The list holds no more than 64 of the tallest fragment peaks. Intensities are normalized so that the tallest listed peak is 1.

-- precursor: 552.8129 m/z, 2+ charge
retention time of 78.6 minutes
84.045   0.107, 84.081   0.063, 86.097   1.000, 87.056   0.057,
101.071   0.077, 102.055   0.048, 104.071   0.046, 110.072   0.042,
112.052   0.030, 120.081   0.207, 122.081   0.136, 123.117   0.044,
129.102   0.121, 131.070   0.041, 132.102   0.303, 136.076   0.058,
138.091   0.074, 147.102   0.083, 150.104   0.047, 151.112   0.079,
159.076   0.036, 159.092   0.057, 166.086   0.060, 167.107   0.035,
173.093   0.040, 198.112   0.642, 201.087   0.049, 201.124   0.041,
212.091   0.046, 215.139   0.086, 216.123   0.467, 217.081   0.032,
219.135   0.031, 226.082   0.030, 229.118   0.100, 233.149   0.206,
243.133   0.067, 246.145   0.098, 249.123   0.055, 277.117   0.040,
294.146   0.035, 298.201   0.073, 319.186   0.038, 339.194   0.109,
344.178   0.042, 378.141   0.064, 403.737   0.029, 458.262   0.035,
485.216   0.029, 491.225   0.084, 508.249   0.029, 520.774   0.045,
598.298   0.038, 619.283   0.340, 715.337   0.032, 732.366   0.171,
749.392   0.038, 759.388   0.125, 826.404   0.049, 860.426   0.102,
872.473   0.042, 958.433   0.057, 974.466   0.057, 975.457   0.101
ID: SEKISVDITL
Estimated confidence: confident
Also possible: -
Mods: none
Theoretical neutral mass: 1103.6074 Da
Backbone bonds with an ion: 5 of 9
Organism: Homo sapiens
Neutral mass: 1103.611 Da
Order not shown by the fragments: S1-E2, K3-I4, S5-D7
Identified fragments:
y1: 132.10
y2: 233.15
b2: 217.08
b4: 458.26
b7: 759.39
b8: 872.47
y2-H2O: 215.14
imm E-H2O: 84.05
imm K-NH3: 84.08
imm L/I: 86.10
imm E: 102.06

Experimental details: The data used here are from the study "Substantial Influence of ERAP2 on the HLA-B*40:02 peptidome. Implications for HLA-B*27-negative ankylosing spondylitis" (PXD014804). The sample was sourced from Homo sapiens. Conditions of this sample: strain: HMy2.C1R transfected with HLA-B*40:02; material: B lymphoblastoid cells; extract: HLA class I-bound peptides (W6/32 immunoaffinity, acid elution). These peptides were analyzed without prior protease digestion. Spectra were acquired by HCD fragmentation; the instrument was Q Exactive.